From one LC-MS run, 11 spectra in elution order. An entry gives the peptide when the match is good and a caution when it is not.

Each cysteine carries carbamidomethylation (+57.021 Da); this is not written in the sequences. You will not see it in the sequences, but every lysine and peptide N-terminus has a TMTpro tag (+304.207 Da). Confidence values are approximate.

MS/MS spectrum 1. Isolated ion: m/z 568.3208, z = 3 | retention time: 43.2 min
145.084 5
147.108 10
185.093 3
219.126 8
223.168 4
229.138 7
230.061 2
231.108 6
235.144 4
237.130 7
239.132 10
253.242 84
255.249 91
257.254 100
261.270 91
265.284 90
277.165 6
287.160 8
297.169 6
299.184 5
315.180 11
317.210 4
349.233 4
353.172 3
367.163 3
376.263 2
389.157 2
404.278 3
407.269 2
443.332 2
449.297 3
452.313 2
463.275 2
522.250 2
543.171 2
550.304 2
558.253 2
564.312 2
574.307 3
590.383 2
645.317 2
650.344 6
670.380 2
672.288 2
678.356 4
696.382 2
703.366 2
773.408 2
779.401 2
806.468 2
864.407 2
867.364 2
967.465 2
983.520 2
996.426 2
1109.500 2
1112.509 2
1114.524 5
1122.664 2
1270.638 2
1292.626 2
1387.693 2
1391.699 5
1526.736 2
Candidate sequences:
1) VCNTTTDRK | 90%
Mods: only the fixed ones
Theoretical neutral mass: 1701.9329 Da
Precursor neutral mass: 1701.941 Da
Assignments:
145.084 5 ?
147.108 10 ?
185.093 3 ?
219.126 8 ?
223.168 4 ?
229.138 7 ?
230.061 2 ?
231.108 6 ?
235.144 4 ?
237.130 7 ?
239.132 10 ?
253.242 84 ?
255.249 91 ?
257.254 100 ?
261.270 91 ?
265.284 90 ?
277.165 6 ?
287.160 8 ?
297.169 6 ?
299.184 5 ?
315.180 11 ?
317.210 4 ?
349.233 4 ?
353.172 3 ?
367.163 3 ?
376.263 2 ?
389.157 2 ?
404.278 3 b(1)
407.269 2 ?
443.332 2 ?
449.297 3 ?
452.313 2 ?
463.275 2 ?
522.250 2 ?
543.171 2 ?
550.304 2 ?
558.253 2 ?
564.312 2 b(2)
574.307 3 ?
590.383 2 ?
645.317 2 ?
650.344 6 ?
670.380 2 ?
672.288 2 ?
678.356 4 b(3)
696.382 2 ?
703.366 2 ?
773.408 2 ?
779.401 2 b(4)
806.468 2 y(4)-NH3
864.407 2 ?
867.364 2 ?
967.465 2 ?
983.520 2 ?
996.426 2 ?
1109.500 2 ?
1112.509 2 ?
1114.524 5 ?
1122.664 2 ?
1270.638 2 ?
1292.626 2 ?
1387.693 2 ?
1391.699 5 ?
1526.736 2 ?

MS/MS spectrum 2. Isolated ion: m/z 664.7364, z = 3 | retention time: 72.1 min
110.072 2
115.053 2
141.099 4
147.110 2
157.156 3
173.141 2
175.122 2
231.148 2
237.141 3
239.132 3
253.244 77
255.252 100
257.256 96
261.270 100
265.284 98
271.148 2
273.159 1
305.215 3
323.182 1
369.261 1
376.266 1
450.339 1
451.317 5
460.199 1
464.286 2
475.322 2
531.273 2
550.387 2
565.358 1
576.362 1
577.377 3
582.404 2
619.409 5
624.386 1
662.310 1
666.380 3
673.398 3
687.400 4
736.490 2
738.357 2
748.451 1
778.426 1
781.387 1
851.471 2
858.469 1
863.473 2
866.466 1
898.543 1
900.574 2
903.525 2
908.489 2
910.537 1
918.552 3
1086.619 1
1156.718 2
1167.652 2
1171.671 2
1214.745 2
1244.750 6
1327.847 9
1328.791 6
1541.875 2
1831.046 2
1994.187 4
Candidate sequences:
1) KYASVSEPAK | 90%
Mods: only the fixed ones
Theoretical neutral mass: 1991.1873 Da
Precursor neutral mass: 1991.187 Da
Assignments:
110.072 2 ?
115.053 2 ?
141.099 4 ?
147.110 2 ?
157.156 3 ?
173.141 2 ?
175.122 2 ?
231.148 2 ?
237.141 3 ?
239.132 3 ?
253.244 77 ?
255.252 100 ?
257.256 96 ?
261.270 100 ?
265.284 98 ?
271.148 2 ?
273.159 1 ?
305.215 3 whole tag
323.182 1 ?
369.261 1 b(1) 2+
376.266 1 ?
450.339 1 ?
451.317 5 y(1)
460.199 1 ?
464.286 2 ?
475.322 2 ?
531.273 2 ?
550.387 2 ?
565.358 1 ?
576.362 1 ?
577.377 3 ?
582.404 2 ?
619.409 5 y(3)
624.386 1 ?
662.310 1 ?
666.380 3 ?
673.398 3 ?
687.400 4 b(7) 2+
736.490 2 ?
738.357 2 ?
748.451 1 y(4)
778.426 1 ?
781.387 1 ?
851.471 2 ?
858.469 1 ?
863.473 2 ?
866.466 1 ?
898.543 1 ?
900.574 2 b(2)
903.525 2 ?
908.489 2 ?
910.537 1 ?
918.552 3 ?
1086.619 1 ?
1156.718 2 ?
1167.652 2 ?
1171.671 2 ?
1214.745 2 ?
1244.750 6 b(6)
1327.847 9 ?
1328.791 6 ?
1541.875 2 b(9)
1831.046 2 ?
1994.187 4 ?

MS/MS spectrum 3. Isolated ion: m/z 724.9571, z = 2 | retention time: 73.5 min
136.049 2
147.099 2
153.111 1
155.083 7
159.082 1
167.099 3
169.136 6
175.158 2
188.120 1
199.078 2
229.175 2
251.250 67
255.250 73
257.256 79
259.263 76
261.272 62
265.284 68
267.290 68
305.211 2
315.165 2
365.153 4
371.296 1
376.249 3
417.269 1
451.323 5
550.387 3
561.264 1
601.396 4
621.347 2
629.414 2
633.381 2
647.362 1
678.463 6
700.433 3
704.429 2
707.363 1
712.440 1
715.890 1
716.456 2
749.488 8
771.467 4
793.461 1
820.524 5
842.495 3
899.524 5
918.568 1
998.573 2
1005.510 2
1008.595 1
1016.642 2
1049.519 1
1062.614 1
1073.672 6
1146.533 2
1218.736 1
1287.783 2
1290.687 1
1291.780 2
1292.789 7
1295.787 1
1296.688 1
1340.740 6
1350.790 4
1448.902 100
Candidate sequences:
1) AGPVAAQVK | 90%
Mods: only the fixed ones
Theoretical neutral mass: 1447.9008 Da
Precursor neutral mass: 1447.900 Da
Assignments:
136.049 2 ?
147.099 2 ?
153.111 1 ?
155.083 7 ?
159.082 1 ?
167.099 3 ?
169.136 6 ?
175.158 2 ?
188.120 1 ?
199.078 2 ?
229.175 2 ?
251.250 67 ?
255.250 73 ?
257.256 79 ?
259.263 76 ?
261.272 62 ?
265.284 68 ?
267.290 68 ?
305.211 2 ?
315.165 2 ?
365.153 4 ?
371.296 1 ?
376.249 3 b(1)
417.269 1 ?
451.323 5 y(1)
550.387 3 y(2)
561.264 1 ?
601.396 4 ?
621.347 2 ?
629.414 2 ?
633.381 2 ?
647.362 1 ?
678.463 6 ?
700.433 3 b(5)
704.429 2 ?
707.363 1 ?
712.440 1 ?
715.890 1 ?
716.456 2 prec-NH3 2+
749.488 8 y(4)
771.467 4 b(6)
793.461 1 ?
820.524 5 y(5)
842.495 3 ?
899.524 5 b(7)
918.568 1 ?
998.573 2 ?
1005.510 2 ?
1008.595 1 ?
1016.642 2 y(7)
1049.519 1 ?
1062.614 1 ?
1073.672 6 y(8)
1146.533 2 ?
1218.736 1 ?
1287.783 2 ?
1290.687 1 ?
1291.780 2 ?
1292.789 7 ?
1295.787 1 ?
1296.688 1 ?
1340.740 6 ?
1350.790 4 ?
1448.902 100 prec

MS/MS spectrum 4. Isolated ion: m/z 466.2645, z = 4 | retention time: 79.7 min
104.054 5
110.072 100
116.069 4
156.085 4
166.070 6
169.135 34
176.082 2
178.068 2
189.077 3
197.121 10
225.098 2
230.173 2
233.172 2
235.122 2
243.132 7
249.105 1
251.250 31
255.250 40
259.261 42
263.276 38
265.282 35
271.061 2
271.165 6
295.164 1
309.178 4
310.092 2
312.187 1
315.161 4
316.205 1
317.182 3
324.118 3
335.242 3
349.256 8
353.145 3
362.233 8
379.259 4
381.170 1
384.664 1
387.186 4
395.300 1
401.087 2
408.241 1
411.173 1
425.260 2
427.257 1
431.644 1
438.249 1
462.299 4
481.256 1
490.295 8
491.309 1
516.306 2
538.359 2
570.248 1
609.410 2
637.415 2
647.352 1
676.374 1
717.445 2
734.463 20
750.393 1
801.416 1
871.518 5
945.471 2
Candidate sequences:
1) GQMGALEHPVLIHR | 90%
Mods: only the fixed ones
Theoretical neutral mass: 1861.0317 Da
Precursor neutral mass: 1861.029 Da
Assignments:
104.054 5 imm M
110.072 100 imm H
116.069 4 ?
156.085 4 ?
166.070 6 ?
169.135 34 ?
176.082 2 ?
178.068 2 ?
189.077 3 ?
197.121 10 ?
225.098 2 ?
230.173 2 ?
233.172 2 ?
235.122 2 ?
243.132 7 ?
249.105 1 ?
251.250 31 ?
255.250 40 ?
259.261 42 ?
263.276 38 ?
265.282 35 ?
271.061 2 ?
271.165 6 ?
295.164 1 ?
309.178 4 ?
310.092 2 ?
312.187 1 ?
315.161 4 ?
316.205 1 ?
317.182 3 ?
324.118 3 ?
335.242 3 ?
349.256 8 ?
353.145 3 ?
362.233 8 b(1)
379.259 4 ?
381.170 1 ?
384.664 1 ?
387.186 4 ?
395.300 1 ?
401.087 2 ?
408.241 1 y(3)-NH3
411.173 1 ?
425.260 2 y(3)
427.257 1 ?
431.644 1 ?
438.249 1 ?
462.299 4 a(2)
481.256 1 ?
490.295 8 b(2)
491.309 1 ?
516.306 2 ?
538.359 2 ?
570.248 1 ?
609.410 2 ?
637.415 2 y(5)
647.352 1 ?
676.374 1 ?
717.445 2 y(6)-NH3
734.463 20 y(6)
750.393 1 ?
801.416 1 ?
871.518 5 y(7)
945.471 2 ?

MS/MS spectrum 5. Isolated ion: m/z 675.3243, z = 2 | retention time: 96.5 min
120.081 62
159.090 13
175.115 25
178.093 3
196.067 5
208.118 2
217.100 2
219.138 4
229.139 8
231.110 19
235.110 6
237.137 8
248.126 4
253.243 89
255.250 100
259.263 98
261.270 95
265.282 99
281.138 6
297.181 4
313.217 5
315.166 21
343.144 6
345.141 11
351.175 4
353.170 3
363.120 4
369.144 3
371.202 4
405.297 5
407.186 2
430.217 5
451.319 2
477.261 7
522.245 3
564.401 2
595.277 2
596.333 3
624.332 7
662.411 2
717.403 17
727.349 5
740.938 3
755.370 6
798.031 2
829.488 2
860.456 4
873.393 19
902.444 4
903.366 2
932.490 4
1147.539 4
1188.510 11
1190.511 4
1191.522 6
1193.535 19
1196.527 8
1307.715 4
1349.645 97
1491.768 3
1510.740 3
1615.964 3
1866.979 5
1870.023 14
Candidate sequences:
1) GDFMFSADR | 90%
Mods: only the fixed ones
Theoretical neutral mass: 1348.6406 Da
Precursor neutral mass: 1348.634 Da
Assignments:
120.081 62 imm F
159.090 13 ?
175.115 25 ?
178.093 3 ?
196.067 5 ?
208.118 2 ?
217.100 2 ?
219.138 4 ?
229.139 8 ?
231.110 19 ?
235.110 6 ?
237.137 8 ?
248.126 4 ?
253.243 89 ?
255.250 100 ?
259.263 98 ?
261.270 95 ?
265.282 99 ?
281.138 6 ?
297.181 4 ?
313.217 5 ?
315.166 21 ?
343.144 6 ?
345.141 11 ?
351.175 4 ?
353.170 3 ?
363.120 4 ?
369.144 3 ?
371.202 4 ?
405.297 5 ?
407.186 2 ?
430.217 5 ?
451.319 2 ?
477.261 7 b(2)
522.245 3 ?
564.401 2 ?
595.277 2 y(5)
596.333 3 a(3)
624.332 7 b(3)
662.411 2 ?
717.403 17 ?
727.349 5 ?
740.938 3 ?
755.370 6 b(4)
798.031 2 ?
829.488 2 ?
860.456 4 ?
873.393 19 y(7)
902.444 4 b(5)
903.366 2 ?
932.490 4 ?
1147.539 4 ?
1188.510 11 ?
1190.511 4 ?
1191.522 6 ?
1193.535 19 ?
1196.527 8 ?
1307.715 4 ?
1349.645 97 prec
1491.768 3 ?
1510.740 3 ?
1615.964 3 ?
1866.979 5 ?
1870.023 14 ?

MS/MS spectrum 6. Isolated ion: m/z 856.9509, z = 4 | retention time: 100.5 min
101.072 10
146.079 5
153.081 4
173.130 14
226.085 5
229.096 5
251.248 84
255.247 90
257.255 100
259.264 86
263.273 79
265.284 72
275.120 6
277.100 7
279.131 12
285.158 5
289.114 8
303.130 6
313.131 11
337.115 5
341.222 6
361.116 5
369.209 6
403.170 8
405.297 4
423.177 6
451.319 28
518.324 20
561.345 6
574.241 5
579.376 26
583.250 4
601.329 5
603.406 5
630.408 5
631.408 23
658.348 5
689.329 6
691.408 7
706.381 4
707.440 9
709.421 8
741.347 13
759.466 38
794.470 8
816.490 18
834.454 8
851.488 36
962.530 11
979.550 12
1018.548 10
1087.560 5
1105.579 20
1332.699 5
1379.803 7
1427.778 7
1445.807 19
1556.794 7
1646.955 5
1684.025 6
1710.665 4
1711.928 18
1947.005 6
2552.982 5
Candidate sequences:
1) VGGLQGSDSLNIQQNQTSGGSLQGSQQK | 99%
Mods: only the fixed ones
Theoretical neutral mass: 3423.7839 Da
Precursor neutral mass: 3423.774 Da
Assignments:
101.072 10 imm Q
146.079 5 ?
153.081 4 ?
173.130 14 ?
226.085 5 ?
229.096 5 ?
251.248 84 ?
255.247 90 ?
257.255 100 ?
259.264 86 ?
263.273 79 ?
265.284 72 ?
275.120 6 ?
277.100 7 ?
279.131 12 ?
285.158 5 ?
289.114 8 SGGS internal
303.130 6 TSGG internal
313.131 11 ?
337.115 5 ?
341.222 6 ?
361.116 5 ?
369.209 6 ?
403.170 8 ?
405.297 4 ?
423.177 6 ?
451.319 28 y(1)
518.324 20 b(3)
561.345 6 ?
574.241 5 ?
579.376 26 y(2)
583.250 4 ?
601.329 5 ?
603.406 5 ?
630.408 5 ?
631.408 23 b(4)
658.348 5 ?
689.329 6 ?
691.408 7 ?
706.381 4 ?
707.440 9 y(3)
709.421 8 ?
741.347 13 ?
759.466 38 b(5)
794.470 8 y(4)
816.490 18 b(6)
834.454 8 y(5)-NH3
851.488 36 y(5)
962.530 11 y(6)-NH3
979.550 12 y(6)
1018.548 10 b(8)
1087.560 5 b(9)-H2O
1105.579 20 b(9)
1332.699 5 b(11)
1379.803 7 ?
1427.778 7 b(12)-H2O
1445.807 19 ?
1556.794 7 ?
1646.955 5 ?
1684.025 6 ?
1710.665 4 ?
1711.928 18 ?
1947.005 6 ?
2552.982 5 ?

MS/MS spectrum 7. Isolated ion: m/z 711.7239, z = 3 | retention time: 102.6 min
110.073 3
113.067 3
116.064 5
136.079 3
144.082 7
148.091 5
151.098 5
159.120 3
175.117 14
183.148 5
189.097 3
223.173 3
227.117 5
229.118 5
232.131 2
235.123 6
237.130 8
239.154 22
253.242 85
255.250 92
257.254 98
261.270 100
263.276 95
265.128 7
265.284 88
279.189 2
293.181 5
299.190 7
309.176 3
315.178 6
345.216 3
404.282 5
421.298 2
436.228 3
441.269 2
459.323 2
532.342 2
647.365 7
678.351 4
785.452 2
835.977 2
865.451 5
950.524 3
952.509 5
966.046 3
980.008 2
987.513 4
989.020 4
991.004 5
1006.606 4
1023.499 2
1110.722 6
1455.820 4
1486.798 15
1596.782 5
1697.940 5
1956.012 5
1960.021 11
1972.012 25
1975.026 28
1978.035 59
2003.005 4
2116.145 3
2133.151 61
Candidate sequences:
1) VQDNFDKIEFNR | 90%
Mods: only the fixed ones
Theoretical neutral mass: 2132.1511 Da
Precursor neutral mass: 2132.150 Da
Assignments:
110.073 3 ?
113.067 3 ?
116.064 5 ?
136.079 3 ?
144.082 7 ?
148.091 5 ?
151.098 5 ?
159.120 3 ?
175.117 14 y(1)
183.148 5 ?
189.097 3 ?
223.173 3 ?
227.117 5 ?
229.118 5 ?
232.131 2 ?
235.123 6 ?
237.130 8 ?
239.154 22 ?
253.242 85 ?
255.250 92 ?
257.254 98 ?
261.270 100 ?
263.276 95 ?
265.128 7 ?
265.284 88 ?
279.189 2 ?
293.181 5 ?
299.190 7 ?
309.176 3 ?
315.178 6 ?
345.216 3 ?
404.282 5 b(1)
421.298 2 ?
436.228 3 y(3)
441.269 2 ?
459.323 2 ?
532.342 2 b(2)
647.365 7 b(3)
678.351 4 y(5)
785.452 2 ?
835.977 2 ?
865.451 5 y(11) 2+
950.524 3 ?
952.509 5 ?
966.046 3 ?
980.008 2 b(11) 2+
987.513 4 ?
989.020 4 ?
991.004 5 ?
1006.606 4 ?
1023.499 2 b(6)
1110.722 6 ?
1455.820 4 b(7)
1486.798 15 y(9)
1596.782 5 ?
1697.940 5 b(9)
1956.012 5 ?
1960.021 11 ?
1972.012 25 ?
1975.026 28 ?
1978.035 59 ?
2003.005 4 ?
2116.145 3 ?
2133.151 61 prec

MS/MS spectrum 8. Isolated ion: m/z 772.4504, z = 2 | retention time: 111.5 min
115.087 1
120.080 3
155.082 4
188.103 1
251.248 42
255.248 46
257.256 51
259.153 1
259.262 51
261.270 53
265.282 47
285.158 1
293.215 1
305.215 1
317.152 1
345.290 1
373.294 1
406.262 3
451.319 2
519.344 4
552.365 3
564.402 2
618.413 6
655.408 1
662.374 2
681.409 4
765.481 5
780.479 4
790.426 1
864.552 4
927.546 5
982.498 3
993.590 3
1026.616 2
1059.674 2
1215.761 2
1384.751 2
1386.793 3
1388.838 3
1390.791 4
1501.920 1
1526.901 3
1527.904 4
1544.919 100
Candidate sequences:
1) EIDQVFGK | 65%
Precursor neutral mass: 1542.886 Da
Assignments:
115.087 1 ?
120.080 3 imm F
155.082 4 ?
188.103 1 ?
251.248 42 ?
255.248 46 ?
257.256 51 ?
259.153 1 ?
259.262 51 ?
261.270 53 ?
265.282 47 ?
285.158 1 ?
293.215 1 ?
305.215 1 whole tag
317.152 1 ?
345.290 1 ?
373.294 1 ?
406.262 3 a(1)
451.319 2 y(1)
519.344 4 a(2)
552.365 3 ?
564.402 2 ?
618.413 6 ?
655.408 1 y(3)
662.374 2 b(3)
681.409 4 ?
765.481 5 ?
780.479 4 ?
790.426 1 b(4)
864.552 4 ?
927.546 5 ?
982.498 3 ?
993.590 3 ?
1026.616 2 ?
1059.674 2 ?
1215.761 2 ?
1384.751 2 ?
1386.793 3 ?
1388.838 3 ?
1390.791 4 ?
1501.920 1 ?
1526.901 3 ?
1527.904 4 ?
1544.919 100 ?
Likely co-fragmented peptide: TIVFVETK (2+, m/z 772.98): 552.365 [y(2)] | 618.413 [b(3)] | 681.409 [y(3)] | 765.481 [b(4)] | 780.479 [y(4)] | 864.552 [b(5)] | 927.546 [y(5)] | 993.590 [b(6)] | 1026.616 [y(6)]

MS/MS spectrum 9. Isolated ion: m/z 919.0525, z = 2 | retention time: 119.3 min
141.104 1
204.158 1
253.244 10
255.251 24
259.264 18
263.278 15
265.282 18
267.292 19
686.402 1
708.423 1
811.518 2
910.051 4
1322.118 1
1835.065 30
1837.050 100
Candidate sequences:
1) TELQQLIQQK | 60%
Precursor neutral mass: 1836.090 Da
Assignments:
141.104 1 ?
204.158 1 ?
253.244 10 ?
255.251 24 ?
259.264 18 ?
263.278 15 ?
265.282 18 ?
267.292 19 ?
686.402 1 ?
708.423 1 ?
811.518 2 ?
910.051 4 prec-H2O 2+
1322.118 1 ?
1835.065 30 ?
1837.050 100 ?

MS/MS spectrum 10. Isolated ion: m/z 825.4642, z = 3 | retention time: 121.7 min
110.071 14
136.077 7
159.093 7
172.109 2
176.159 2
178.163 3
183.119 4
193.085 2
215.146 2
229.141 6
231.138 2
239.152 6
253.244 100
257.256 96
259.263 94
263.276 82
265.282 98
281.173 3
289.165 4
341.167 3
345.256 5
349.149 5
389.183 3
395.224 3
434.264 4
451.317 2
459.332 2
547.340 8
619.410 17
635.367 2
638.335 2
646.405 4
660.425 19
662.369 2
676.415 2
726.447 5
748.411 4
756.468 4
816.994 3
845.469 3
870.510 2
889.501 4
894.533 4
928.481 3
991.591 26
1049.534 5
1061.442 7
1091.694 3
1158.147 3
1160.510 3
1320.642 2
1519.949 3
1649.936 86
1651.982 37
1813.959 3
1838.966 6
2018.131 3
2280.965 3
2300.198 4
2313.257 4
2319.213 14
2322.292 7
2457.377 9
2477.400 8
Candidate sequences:
1) SLQDTAELLSLENHPAK | 90%
Mods: only the fixed ones
Theoretical neutral mass: 2473.3673 Da
Precursor neutral mass: 2473.371 Da
Assignments:
110.071 14 imm H
136.077 7 ?
159.093 7 ?
172.109 2 ?
176.159 2 ?
178.163 3 ?
183.119 4 ?
193.085 2 ?
215.146 2 ?
229.141 6 ?
231.138 2 ?
239.152 6 ?
253.244 100 ?
257.256 96 ?
259.263 94 ?
263.276 82 ?
265.282 98 ?
281.173 3 ?
289.165 4 ?
341.167 3 ?
345.256 5 ?
349.149 5 ?
389.183 3 ?
395.224 3 ?
434.264 4 ?
451.317 2 y(1)
459.332 2 ?
547.340 8 ?
619.410 17 y(3)
635.367 2 ?
638.335 2 ?
646.405 4 ?
660.425 19 ?
662.369 2 ?
676.415 2 ?
726.447 5 ?
748.411 4 b(4)
756.468 4 y(4)
816.994 3 ?
845.469 3 ?
870.510 2 y(5)
889.501 4 ?
894.533 4 ?
928.481 3 b(14) 2+
991.591 26 ?
1049.534 5 b(7)
1061.442 7 ?
1091.694 3 ?
1158.147 3 ?
1160.510 3 ?
1320.642 2 ?
1519.949 3 ?
1649.936 86 ?
1651.982 37 ?
1813.959 3 ?
1838.966 6 ?
2018.131 3 ?
2280.965 3 ?
2300.198 4 ?
2313.257 4 ?
2319.213 14 ?
2322.292 7 ?
2457.377 9 ?
2477.400 8 ?

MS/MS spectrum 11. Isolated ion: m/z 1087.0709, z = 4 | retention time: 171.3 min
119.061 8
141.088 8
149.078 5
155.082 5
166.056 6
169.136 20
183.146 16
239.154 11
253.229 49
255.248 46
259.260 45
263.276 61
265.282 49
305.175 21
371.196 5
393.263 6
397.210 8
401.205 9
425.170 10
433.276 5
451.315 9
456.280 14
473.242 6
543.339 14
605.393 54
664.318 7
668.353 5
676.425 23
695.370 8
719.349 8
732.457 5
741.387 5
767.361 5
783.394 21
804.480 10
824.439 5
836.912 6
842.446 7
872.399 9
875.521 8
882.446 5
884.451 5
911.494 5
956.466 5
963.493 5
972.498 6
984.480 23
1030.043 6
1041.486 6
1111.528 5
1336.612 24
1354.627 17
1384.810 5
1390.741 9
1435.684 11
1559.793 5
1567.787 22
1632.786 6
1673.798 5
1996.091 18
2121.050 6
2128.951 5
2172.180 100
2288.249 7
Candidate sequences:
1) FCSGDLGPESVLPDTQLLDPMLAEAPTTPLAQAPGK | 90%
Mods: only the fixed ones
Theoretical neutral mass: 4344.2519 Da
Precursor neutral mass: 4344.254 Da
Assignments:
119.061 8 ?
141.088 8 ?
149.078 5 ?
155.082 5 ?
166.056 6 ?
169.136 20 ?
183.146 16 ?
239.154 11 ?
253.229 49 ?
255.248 46 ?
259.260 45 ?
263.276 61 ?
265.282 49 ?
305.175 21 ?
371.196 5 ?
393.263 6 ?
397.210 8 LGPE internal
401.205 9 ?
425.170 10 ?
433.276 5 ?
451.315 9 y(1)
456.280 14 TQLL internal
473.242 6 ?
543.339 14 y(8) 2+
605.393 54 y(3)
664.318 7 ?
668.353 5 ?
676.425 23 y(4)
695.370 8 ?
719.349 8 ?
732.457 5 ?
741.387 5 ?
767.361 5 ?
783.394 21 ?
804.480 10 y(5)
824.439 5 ?
836.912 6 ?
842.446 7 ?
872.399 9 ?
875.521 8 y(6)
882.446 5 ?
884.451 5 ?
911.494 5 ?
956.466 5 ?
963.493 5 ?
972.498 6 ?
984.480 23 b(6)
1030.043 6 ?
1041.486 6 b(7)
1111.528 5 ?
1336.612 24 b(10)-H2O
1354.627 17 b(10)
1384.810 5 y(11)
1390.741 9 ?
1435.684 11 b(11)-H2O
1559.793 5 ?
1567.787 22 ?
1632.786 6 ?
1673.798 5 ?
1996.091 18 ?
2121.050 6 b(17)
2128.951 5 ?
2172.180 100 ?
2288.249 7 ?

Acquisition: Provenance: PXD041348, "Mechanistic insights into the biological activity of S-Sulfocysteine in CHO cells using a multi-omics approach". Sample source (organism): Cricetulus griseus. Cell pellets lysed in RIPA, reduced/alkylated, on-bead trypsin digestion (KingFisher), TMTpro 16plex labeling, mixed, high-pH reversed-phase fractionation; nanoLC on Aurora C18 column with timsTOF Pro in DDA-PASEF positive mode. The sample: run type: fraction series; strain: CHO-K1 GS; material: cells; extract: tryptic peptides, high pH reversed-phase fraction; fraction: fraction 3. Proteolysis: trypsin. Acquisition was done on timsTOF Pro.